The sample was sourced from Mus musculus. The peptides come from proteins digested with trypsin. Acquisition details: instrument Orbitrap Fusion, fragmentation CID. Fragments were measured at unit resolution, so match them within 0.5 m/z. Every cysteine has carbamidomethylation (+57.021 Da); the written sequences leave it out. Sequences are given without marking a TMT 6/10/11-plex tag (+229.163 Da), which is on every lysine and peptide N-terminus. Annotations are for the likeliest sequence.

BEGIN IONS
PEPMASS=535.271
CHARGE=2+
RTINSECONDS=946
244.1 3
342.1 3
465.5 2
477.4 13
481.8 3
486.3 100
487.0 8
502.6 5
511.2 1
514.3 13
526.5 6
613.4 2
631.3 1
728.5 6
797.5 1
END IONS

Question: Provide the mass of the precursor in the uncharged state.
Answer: A neutral mass of 1068.527 Da follows from (m/z − 1.00728) × 2.

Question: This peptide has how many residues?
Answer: Number of residues: 7.

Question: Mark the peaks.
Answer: 342.1 y2 +S[+79.9663]R | 613.4 b4 | 728.5 b5 +D | 244.1 y2-H3PO4 | 797.5 b6-H3PO4 | 486.3 p-H3PO4++ | 526.5 p-H2O++

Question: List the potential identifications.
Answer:
1. LGGRDS[+79.9663]R (confident, 99%)